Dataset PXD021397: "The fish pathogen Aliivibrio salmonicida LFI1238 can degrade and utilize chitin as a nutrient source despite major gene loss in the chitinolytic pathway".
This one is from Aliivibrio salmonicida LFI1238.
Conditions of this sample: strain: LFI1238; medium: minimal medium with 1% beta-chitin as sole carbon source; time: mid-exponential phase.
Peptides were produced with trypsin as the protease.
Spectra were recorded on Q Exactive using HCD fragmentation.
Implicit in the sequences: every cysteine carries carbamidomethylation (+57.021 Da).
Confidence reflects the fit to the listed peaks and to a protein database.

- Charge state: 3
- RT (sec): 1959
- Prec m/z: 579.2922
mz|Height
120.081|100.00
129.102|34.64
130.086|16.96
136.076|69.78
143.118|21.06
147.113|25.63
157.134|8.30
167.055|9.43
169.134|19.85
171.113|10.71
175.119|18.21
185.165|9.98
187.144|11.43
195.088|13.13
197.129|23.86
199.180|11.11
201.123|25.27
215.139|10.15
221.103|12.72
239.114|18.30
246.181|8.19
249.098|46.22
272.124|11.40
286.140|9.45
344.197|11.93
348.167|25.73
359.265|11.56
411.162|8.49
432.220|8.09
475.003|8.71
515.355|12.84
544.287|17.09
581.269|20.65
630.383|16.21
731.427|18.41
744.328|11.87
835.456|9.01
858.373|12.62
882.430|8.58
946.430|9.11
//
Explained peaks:
y1 +K	147.113
y2 +V	246.181
y3 +L	359.265
y5 +GV	515.355
y6 +D	630.383
y7 +T	731.427
b2 +TH	239.114
b4 +GD	411.162
b6 +IG	581.269
b7 +Y	744.328
b8 +N	858.373
y1-H2O	129.102
y1-NH3	130.086
b2-H2O	221.103
int. IG-CO	143.118
int. IG	171.113
int. HG	195.088
int. DGV	272.124
int. GDI	286.140
Imm-F	120.081
Imm-Y	136.076
Interpretation: THGDIGYNFTDGVLVK, probability 99%
Modified residues: none
Chemical formula: C78H118N20O25
Monoisotopic mass: 1734.8577 Da
Precursor mass error: -1.7 ppm
Matched intensity: 61%
Bonds covered: 11 of 15
From protein: Nucleoprotein/polynucleotide-associated enzyme (VSAL_II0776, B6ES45)
Taxon: Aliivibrio salmonicida
Residues whose order the peaks leave open: T1-H2, G3-D4, I5-G6, G12-V13